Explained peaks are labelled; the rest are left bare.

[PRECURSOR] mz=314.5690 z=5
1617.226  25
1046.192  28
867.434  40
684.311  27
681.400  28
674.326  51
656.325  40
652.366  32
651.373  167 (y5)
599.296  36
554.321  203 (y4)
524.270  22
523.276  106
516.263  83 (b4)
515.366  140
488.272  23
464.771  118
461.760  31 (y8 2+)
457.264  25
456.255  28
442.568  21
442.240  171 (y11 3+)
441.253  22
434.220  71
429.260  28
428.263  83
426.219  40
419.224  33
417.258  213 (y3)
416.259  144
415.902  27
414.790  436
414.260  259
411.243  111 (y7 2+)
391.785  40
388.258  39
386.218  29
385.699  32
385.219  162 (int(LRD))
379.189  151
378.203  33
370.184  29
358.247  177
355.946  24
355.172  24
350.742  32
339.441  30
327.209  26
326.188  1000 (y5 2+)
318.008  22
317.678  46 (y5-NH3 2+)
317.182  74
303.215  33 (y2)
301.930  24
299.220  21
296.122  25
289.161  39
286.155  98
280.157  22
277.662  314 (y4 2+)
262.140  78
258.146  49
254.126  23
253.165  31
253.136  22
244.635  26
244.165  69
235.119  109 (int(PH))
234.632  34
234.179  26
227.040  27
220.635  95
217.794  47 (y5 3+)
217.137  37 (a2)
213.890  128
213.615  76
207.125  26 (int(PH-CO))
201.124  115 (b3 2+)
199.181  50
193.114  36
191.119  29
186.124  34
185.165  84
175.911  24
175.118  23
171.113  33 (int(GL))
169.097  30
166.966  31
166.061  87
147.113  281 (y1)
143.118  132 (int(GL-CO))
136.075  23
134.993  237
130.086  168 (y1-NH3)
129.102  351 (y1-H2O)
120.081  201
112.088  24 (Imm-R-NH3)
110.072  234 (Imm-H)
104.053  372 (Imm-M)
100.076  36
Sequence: MLRDMTGLPHNRK (secure, 99%)
Mass error: +0.7 ppm; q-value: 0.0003; Protein match: Arf-GAP domain and FG repeat-containing protein 1 (Agfg1, Q8K2K6); Residues: 16-28; Taxon: Mus musculus; Precursor neutral mass: 1567.809 Da; Residues the ladder does not order: M1-L2, G7-L8

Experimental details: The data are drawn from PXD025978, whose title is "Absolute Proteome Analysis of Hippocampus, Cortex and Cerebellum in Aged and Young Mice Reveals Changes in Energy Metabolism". Taxonomy: Mus musculus. Enzyme used for proteolysis: trypsin. Instrument: Q Exactive HF (fragmentation by HCD).